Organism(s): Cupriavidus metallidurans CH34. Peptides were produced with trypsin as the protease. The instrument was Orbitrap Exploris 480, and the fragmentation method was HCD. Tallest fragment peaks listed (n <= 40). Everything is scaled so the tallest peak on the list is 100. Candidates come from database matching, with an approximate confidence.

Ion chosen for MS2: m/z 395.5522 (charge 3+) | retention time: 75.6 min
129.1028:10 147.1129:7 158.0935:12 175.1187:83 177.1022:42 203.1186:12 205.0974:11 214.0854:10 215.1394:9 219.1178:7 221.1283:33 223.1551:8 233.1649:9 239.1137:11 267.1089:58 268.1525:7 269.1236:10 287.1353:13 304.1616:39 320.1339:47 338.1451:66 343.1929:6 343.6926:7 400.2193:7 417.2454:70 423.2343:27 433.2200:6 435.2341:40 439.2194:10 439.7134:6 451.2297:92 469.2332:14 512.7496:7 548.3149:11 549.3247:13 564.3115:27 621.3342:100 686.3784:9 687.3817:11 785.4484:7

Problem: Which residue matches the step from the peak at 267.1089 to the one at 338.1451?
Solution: The separation is 71.0362, consistent with alanine (A) at residue mass 71.0371.

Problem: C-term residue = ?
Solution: That is arginine (R).

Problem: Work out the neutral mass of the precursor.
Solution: 1183.635 Da, calculated as (m/z − 1.00728) × 3.

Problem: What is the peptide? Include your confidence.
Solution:
#1 HEALIGFIER 0.99

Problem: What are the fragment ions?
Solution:
- y1, 175.1187
- y2, 304.1616
- y3, 417.2454
- b2, 267.1089
- b3, 338.1451
- b4, 451.2297
- b5, 564.3115
- b6, 621.3342
- y1-NH3, 158.0935
- y2-NH3, 287.1353
- y3-NH3, 400.2193
- b3-H2O, 320.1339
- b4-H2O, 433.2200
- a2, 239.1137
- a4, 423.2343
- int GF-CO, 177.1022
- int GF, 205.0974

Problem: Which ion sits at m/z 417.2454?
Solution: At m/z 417.2454 the ion is y3, which denotes the last 3 residues (IER), charge 1+.

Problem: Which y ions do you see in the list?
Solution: y1, y2 and y3.

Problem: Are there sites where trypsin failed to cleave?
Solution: It has none.

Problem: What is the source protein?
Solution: DUF2946 family protein (Rmet_0488, Q1LR52), residues 49 to 58.